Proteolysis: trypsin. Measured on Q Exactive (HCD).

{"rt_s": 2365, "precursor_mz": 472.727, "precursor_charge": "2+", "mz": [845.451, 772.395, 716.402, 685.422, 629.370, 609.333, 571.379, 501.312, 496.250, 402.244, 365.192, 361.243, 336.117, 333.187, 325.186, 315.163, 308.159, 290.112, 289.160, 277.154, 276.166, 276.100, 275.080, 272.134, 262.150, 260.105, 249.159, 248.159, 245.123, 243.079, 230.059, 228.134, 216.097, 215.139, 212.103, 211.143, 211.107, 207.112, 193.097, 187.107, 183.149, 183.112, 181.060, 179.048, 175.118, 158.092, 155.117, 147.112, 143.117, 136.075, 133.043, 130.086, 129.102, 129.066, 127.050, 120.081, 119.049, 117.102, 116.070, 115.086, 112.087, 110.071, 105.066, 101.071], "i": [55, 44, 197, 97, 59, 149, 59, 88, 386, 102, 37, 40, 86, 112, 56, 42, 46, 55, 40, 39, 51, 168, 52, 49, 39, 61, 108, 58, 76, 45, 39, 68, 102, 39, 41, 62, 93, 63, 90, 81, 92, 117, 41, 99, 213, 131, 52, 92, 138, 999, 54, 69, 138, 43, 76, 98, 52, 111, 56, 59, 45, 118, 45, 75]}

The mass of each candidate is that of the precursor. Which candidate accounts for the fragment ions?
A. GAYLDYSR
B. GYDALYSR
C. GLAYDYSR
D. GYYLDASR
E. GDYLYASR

Answer: E, GDYLYASR. Matching b and y ions: 3 for A, 4 for B, 2 for C, 3 for D and 7 for E.

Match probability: 99%
Assignments: [(136.075, "Imm-Y"), (496.250, "y4"), (175.118, "y1"), (609.333, "y5"), (158.092, "y1-NH3"), (333.187, "y3"), (336.117, "b3"), (245.123, "y2-NH3"), (112.087, "Imm-R-NH3"), (772.395, "y6"), (262.150, "y2")]
Probably co-isolated: AGVSQVLNR [z=2] - b2 129.066, b3 228.134, y2 289.160, b4 315.163, y3 402.244, y4 501.312, y5 629.370, y6 716.402